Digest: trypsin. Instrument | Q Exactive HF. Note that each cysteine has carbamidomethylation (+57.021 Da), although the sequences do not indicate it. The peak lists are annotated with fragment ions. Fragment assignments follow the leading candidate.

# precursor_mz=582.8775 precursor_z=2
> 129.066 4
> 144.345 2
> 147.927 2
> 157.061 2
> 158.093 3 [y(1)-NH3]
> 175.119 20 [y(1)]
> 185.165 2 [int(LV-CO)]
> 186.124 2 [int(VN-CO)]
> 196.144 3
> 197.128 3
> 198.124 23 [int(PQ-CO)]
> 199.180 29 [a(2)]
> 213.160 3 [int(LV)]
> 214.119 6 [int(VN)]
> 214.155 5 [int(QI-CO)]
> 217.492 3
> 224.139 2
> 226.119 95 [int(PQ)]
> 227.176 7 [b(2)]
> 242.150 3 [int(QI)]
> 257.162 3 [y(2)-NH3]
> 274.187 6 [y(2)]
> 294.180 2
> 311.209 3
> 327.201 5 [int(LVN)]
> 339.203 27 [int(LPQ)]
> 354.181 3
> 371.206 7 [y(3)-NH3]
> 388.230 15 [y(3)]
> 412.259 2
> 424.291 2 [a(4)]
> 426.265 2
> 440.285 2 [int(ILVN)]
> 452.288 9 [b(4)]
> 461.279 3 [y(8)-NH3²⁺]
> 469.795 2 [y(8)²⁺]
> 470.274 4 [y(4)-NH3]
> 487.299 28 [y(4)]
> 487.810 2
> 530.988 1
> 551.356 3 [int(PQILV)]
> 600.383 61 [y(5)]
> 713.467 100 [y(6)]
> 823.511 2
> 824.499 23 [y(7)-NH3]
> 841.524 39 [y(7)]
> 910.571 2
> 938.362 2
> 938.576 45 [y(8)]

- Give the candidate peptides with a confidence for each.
  LLPQILVNVR, high

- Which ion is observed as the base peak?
  Identity of m/z 713.467: y(6) - the last 6 residues (ILVNVR), charge 1+.

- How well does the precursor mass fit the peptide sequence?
  +1.2 ppm, based on a calculated m/z of 582.8768.

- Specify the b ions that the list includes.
  b2 and b4.

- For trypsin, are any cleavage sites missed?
  The peptide contains none.